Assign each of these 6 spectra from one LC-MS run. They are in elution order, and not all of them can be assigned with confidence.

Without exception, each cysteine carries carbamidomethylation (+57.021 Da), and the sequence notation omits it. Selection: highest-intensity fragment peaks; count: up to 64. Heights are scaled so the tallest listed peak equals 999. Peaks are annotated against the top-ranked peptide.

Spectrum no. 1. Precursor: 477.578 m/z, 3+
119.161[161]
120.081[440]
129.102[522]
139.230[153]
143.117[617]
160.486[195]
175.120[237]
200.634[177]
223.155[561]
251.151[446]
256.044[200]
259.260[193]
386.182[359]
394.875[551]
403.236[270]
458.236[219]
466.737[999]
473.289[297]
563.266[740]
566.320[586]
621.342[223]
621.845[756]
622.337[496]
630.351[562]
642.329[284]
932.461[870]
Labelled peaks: 120.081 is imm(F), 175.120 is y1, 386.182 is b3, 394.875 is y10 3+, 403.236 is y3, 466.737 is y8 2+, 563.266 is y4, 642.329 is y11 2+, 932.461 is y8
Top hit: FTHIPSGKCLDR
Confidence in the match: 99%
Modified residues: only the fixed ones
Monoisotopic mass: 1429.7136 Da
Explained intensity: 43%
Taxon: Homo sapiens
Stretches of unproven order: P5-K8, L10-D11

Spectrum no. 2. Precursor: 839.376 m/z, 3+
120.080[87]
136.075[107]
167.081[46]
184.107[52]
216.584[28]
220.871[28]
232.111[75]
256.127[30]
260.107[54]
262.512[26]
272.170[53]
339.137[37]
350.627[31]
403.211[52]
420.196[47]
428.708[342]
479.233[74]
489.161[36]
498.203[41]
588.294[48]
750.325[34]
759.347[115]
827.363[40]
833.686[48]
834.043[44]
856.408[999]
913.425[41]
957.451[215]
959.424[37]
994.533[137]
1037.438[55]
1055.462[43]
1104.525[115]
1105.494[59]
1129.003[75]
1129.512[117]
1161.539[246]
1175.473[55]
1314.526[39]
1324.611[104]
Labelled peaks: 120.080 is imm(F), 136.075 is imm(Y), 232.111 is a2, 256.127 is int. TPG, 260.107 is b2, 272.170 is y2, 403.211 is y3, 420.196 is y8-NH3 2+, 428.708 is y8 2+, 479.233 is y9 2+, 489.161 is b4-H2O, 588.294 is y5, 759.347 is y7, 833.686 is p-NH3 3+, 856.408 is y8, 957.451 is y9, 959.424 is b8-H2O, 1104.525 is y10, 1129.003 is y20 2+, 1129.512 is y20 2+ M+1, 1161.539 is y11, 1175.473 is b10-NH3, 1324.611 is y12
Top hit: QMSCVNKESQYGFTPGNGQMPR
Confidence in the match: 90%
Modified residues: only the fixed ones
Monoisotopic mass: 2515.1042 Da
Explained intensity: 80%
Taxon: Homo sapiens
Stretches of unproven order: Q1-M2, S3-Q10, G16-N17, G18-Q19, P21-R22

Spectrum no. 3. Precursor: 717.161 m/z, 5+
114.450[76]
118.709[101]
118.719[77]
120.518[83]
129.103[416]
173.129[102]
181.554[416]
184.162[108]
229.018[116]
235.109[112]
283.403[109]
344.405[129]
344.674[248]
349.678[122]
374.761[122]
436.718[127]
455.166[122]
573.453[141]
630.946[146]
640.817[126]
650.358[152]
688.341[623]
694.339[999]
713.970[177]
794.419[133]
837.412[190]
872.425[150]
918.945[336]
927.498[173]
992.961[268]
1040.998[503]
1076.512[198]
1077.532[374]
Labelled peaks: 235.109 is a2, 344.674 is y6 2+, 436.718 is y8 2+, 688.341 is y6, 694.339 is y19 3+, 837.412 is y24 3+, 872.425 is y8, 918.945 is y17 2+, 1040.998 is y19 2+, 1076.512 is y20 2+
Top hit: DFKPSKQAGLSSAIAPFSSDSPRPTHPSPQSSNR
Confidence in the match: 60%

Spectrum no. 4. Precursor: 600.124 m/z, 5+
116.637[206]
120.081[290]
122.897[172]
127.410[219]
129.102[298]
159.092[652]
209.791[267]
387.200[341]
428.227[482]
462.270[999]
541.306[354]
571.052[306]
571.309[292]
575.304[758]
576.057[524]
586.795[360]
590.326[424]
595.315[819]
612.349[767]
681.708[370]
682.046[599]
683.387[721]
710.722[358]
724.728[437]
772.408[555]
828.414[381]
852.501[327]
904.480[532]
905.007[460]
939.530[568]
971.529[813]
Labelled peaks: 159.092 is imm(W), 428.227 is b4, 462.270 is y4, 541.306 is b5, 590.326 is y5, 595.315 is y11 2+, 612.349 is b6, 683.387 is b7
Top hit: RGDVLAAWSGIRPLVTDPKSADTQSISR
Confidence in the match: 90%
Modified residues: none
Monoisotopic mass: 2995.5839 Da
Explained intensity: 36%
Taxon: Homo sapiens
Stretches of unproven order: R1-V4, W8-D17, P18-T23, S25-R28

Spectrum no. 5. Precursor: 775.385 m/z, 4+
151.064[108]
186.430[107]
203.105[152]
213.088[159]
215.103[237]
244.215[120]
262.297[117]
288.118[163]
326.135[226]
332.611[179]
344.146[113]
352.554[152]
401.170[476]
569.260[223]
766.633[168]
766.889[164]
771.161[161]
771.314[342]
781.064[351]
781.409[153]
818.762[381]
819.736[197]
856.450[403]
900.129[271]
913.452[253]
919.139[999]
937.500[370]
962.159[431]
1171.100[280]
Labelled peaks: 215.103 is b2, 326.135 is b3-H2O, 344.146 is b3, 401.170 is b4, 569.260 is y4, 771.314 is y6, 781.064 is y20 3+, 818.762 is y21 3+, 856.450 is y22 3+, 900.129 is y23 3+, 919.139 is y24 3+, 937.500 is y16 2+, 962.159 is y25 3+, 1171.100 is y20 2+
Top hit: (+42.01)-ATEGMILTNHDHQIRVGVLTVSDSCFR
Confidence in the match: 90%
Modified residues: acetylation on the N-terminus
Monoisotopic mass: 3097.5073 Da
Explained intensity: 68%
Taxon: Homo sapiens
Stretches of unproven order: A1-T2, T8-D11, H12-V21, S22-D23, S24-R27

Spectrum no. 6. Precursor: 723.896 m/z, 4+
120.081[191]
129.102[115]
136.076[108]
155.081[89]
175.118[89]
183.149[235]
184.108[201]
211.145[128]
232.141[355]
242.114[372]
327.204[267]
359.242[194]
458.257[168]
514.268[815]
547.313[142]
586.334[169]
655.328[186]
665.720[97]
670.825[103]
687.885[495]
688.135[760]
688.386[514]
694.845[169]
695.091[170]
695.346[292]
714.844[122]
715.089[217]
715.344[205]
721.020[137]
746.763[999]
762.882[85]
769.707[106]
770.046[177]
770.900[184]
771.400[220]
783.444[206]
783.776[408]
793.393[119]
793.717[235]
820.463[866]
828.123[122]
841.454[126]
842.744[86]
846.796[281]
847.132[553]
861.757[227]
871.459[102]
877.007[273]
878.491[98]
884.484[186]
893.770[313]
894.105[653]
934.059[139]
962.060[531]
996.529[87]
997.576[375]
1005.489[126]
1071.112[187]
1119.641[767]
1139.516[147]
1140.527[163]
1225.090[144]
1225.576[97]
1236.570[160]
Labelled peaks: 120.081 is imm(F), 175.118 is y1, 242.114 is b3, 359.242 is y3, 547.313 is y14 3+, 687.885 is y25 4+, 688.135 is y25 4+ M+1, 688.386 is y25 4+ M+2, 746.763 is y20 3+, 820.463 is y14 2+, 846.796 is y23 3+, 847.132 is y23 3+ M+1, 877.007 is y15 2+, 884.484 is y24 3+, 962.060 is y17 2+, 997.576 is y18 2+, 1071.112 is y19 2+, 1119.641 is y20 2+
Top hit: SGPLGDQPFAGLLPKNLSREELVDALR
Confidence in the match: 90%
Modified residues: none
Monoisotopic mass: 2891.5505 Da
Explained intensity: 47%
Taxon: Homo sapiens
Stretches of unproven order: S1-G2, G5-Q7, G11-L12, P14-D24, A25-L26

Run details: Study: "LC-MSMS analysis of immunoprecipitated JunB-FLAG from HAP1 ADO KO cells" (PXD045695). Organism: Homo sapiens. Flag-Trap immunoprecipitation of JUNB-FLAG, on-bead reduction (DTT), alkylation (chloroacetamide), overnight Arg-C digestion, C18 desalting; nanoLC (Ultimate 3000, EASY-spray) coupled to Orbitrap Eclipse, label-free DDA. Experimental condition: strain: HAP1; material: cells; genotype: ADO knockout, transfected with JUNB-FLAG plasmid; health: chronic myelogenous leukemia derived cell line; treatment: non-targeting control siRNA; dose: 25 nM siRNA; medium: IMDM; extract: JUNB-FLAG immunoprecipitation (Flag-Trap), Arg-C digest. Spectra were acquired by HCD fragmentation; the instrument was Orbitrap Eclipse.